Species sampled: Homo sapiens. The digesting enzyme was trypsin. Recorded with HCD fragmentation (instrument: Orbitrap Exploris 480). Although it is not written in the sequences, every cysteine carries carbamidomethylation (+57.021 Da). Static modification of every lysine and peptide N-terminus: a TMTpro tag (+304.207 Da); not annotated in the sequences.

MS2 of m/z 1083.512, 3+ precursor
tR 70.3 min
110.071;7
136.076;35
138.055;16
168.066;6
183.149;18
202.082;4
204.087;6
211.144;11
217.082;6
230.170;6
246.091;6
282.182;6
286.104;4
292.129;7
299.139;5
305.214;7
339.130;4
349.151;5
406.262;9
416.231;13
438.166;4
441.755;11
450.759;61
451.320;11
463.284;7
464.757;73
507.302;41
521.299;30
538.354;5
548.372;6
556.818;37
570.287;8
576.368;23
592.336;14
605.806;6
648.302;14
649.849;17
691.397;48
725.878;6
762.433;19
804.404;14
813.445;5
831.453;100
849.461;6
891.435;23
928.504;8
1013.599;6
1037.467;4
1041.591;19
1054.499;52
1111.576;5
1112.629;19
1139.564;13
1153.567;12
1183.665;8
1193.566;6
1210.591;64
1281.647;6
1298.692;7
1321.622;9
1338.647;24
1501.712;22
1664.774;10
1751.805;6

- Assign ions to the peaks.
  - y4, 438.166
- y6, 648.302
- y7, 804.404
- y8, 891.435
- y9, 1054.499
- y10, 1153.567
- y12, 1338.647
- y13, 1501.712
- y14, 1664.774
- y15, 1751.805
- b1, 406.262
- b2, 463.284
- b3, 576.368
- b4, 691.397
- b5, 762.433
- b8, 1139.564
- b10, 1281.647
- y9-NH3, 1037.467
- y11-NH3, 1193.566
- y12-NH3, 1321.622
- b6-H3PO4, 831.453
- b7-H3PO4, 928.504
- b8-H3PO4, 1041.591
- b9-H3PO4, 1112.629
- b10-H3PO4, 1183.665
- b11-H3PO4, 1298.692
- a3, 548.372
- a8, 1111.576
- int PL-CO, 183.149
- int NS, 202.082
- int PL, 211.144
- int DT, 217.082
- int MN, 246.091
- int PLA, 282.182
- int YQ, 292.129
- int YQG, 349.151
- immonium Y, 136.076
- cleaved tag, 305.214

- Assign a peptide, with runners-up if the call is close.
  TGLDAS[Phospho]PLAADTSYYQGVYSRPIMNSS
Assignment confidence: 99%

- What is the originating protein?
  Hepatocyte nuclear factor 3-beta (FOXA2, Q9Y261), residues 431 to 457.

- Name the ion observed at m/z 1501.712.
  At m/z 1501.712 the ion is y13, which denotes the last 13 residues (YQGVYSRPIMNSS), charge 1+.

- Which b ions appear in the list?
  b1, b2, b3, b4, b5, b8 and b10.